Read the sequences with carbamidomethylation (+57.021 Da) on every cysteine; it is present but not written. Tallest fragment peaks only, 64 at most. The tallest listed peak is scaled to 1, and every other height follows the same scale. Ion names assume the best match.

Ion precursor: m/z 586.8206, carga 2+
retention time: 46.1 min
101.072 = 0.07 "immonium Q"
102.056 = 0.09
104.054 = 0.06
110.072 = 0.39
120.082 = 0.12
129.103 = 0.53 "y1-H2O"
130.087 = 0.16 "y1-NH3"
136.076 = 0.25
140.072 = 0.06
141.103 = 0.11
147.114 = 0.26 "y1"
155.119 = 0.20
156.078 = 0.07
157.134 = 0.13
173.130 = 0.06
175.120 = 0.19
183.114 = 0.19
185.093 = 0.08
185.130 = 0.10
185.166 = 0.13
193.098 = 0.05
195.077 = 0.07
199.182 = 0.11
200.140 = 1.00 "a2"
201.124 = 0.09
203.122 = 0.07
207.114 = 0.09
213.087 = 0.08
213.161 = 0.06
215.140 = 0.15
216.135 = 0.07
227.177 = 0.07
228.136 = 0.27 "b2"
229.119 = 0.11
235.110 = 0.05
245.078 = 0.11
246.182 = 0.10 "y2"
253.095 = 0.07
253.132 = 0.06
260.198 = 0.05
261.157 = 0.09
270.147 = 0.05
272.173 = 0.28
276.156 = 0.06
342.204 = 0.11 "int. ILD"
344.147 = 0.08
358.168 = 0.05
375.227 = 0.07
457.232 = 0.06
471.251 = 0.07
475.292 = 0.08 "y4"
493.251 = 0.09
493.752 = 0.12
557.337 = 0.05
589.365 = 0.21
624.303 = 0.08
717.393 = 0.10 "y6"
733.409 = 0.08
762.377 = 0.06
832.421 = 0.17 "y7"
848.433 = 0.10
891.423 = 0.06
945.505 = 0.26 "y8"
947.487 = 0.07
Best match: NILDNQTQVK (confidence 99%)
Modified residues: none | Monoisotopic mass: 1171.6197 Da | Bond coverage: 6 of 9 | From protein: Thioesterase domain-containing protein (CAALFM_C504770WA, Q5AK57) | Residues: 120-129 | Neutral mass: 1171.627 Da | Order not shown by the fragments: N1-I2, N5-Q6, T7-Q8

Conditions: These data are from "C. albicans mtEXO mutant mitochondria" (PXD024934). Sampled organism(s): Candida albicans. The sample: material: isolated mitochondria; extract: FASP trypsin digest. Protease used: trypsin. Note that the data were acquired on LTQ Orbitrap Elite with HCD fragmentation.